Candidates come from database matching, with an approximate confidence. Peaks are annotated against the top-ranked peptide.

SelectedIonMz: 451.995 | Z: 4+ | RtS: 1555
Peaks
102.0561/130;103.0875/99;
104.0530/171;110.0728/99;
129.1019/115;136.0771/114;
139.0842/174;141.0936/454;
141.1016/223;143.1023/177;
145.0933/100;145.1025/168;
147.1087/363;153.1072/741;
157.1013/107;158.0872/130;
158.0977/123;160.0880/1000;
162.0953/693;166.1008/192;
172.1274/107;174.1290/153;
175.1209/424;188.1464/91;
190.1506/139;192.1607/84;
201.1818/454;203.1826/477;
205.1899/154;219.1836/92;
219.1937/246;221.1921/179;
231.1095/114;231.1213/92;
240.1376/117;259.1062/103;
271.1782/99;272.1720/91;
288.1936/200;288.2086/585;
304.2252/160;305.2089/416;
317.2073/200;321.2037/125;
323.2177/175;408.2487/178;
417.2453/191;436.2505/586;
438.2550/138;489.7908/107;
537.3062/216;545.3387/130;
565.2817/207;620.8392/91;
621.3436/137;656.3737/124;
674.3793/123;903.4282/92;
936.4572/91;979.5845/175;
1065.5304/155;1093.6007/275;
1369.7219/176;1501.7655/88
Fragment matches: 175.1209 y1 +R; 288.2086 y2 +L; 417.2453 y3 +E; 489.7908 y5^2 +EK(+304.21); 1093.6007 y6 +D; 620.8392 y7^2 +F; 1369.7219 y8 +E; 436.2505 b1 +(+304.21)-M; 271.1782 y2-NH3; 537.3062 a2; 102.0561 immonium E; 104.0530 immonium M; 305.2089 whole tag; 621.3436 y7^2 M+1
Sequence: (+304.21)-MEFDEK(+304.21)ELR
ID confidence: high, 99%
PTMs: an iTRAQ 8-plex tag on the N-terminus and an iTRAQ 8-plex tag on K6; Molecular formula: C65[13C]14H129N19[15N]2O24S; Calculated mass: 1803.9650 Da; Intensity explained: 26%; Bonds covered: 7 of 8; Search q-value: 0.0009; Species: Mus musculus; Measured neutral mass: 1803.951 Da; Stretches of unproven order: E5-K6

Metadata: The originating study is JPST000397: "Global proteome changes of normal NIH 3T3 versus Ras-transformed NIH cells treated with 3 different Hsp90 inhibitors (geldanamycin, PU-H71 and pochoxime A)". The sample comes from Mus musculus. Recorded for this sample: material: cultured fibroblast cells; time: 24 h treatment; medium: DMEM with 10% fetal bovine serum; mixed in run: normal NIH-3T3 and Ras-transformed NIH-3T3 cells treated with vehicle (DMSO), geldanamycin, PU-H71 or pochoxime A. Digestion of the proteins employed trypsin. Tandem mass spectra were obtained on TripleTOF 5600.